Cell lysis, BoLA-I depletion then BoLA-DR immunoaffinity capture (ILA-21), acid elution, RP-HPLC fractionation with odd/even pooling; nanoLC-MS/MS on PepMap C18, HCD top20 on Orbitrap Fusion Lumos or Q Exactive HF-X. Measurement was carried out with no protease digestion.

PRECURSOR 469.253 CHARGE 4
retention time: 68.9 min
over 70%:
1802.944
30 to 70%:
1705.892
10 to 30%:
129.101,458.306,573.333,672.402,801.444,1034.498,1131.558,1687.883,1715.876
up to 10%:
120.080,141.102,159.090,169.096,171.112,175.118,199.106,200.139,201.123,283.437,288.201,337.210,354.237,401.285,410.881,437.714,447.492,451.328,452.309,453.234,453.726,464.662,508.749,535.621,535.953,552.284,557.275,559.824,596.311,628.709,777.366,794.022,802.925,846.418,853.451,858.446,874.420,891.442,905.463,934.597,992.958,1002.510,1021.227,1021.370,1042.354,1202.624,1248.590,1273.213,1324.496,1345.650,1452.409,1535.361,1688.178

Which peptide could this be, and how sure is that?
APTWRDFAKEVDGLLR [99%]

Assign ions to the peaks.
y15: 1802.944
y14: 1705.892
y5: 573.333
y4: 458.306
y6: 672.402
y7: 801.444
y14-H2O: 1687.883
b7: 874.420
a2: 141.102
y2: 288.201
y1: 175.118
GL internal: 171.112
y13++: 802.925
y14++: 853.451
y13+++: 535.621
PT internal: 199.106
b2: 169.096
a7: 846.418
y3: 401.285
immonium F: 120.080
AK internal: 200.139
b7++: 437.714
immonium W: 159.090

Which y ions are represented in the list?
y1, y2, y3, y4, y5, y6, y7, y13, y14 and y15.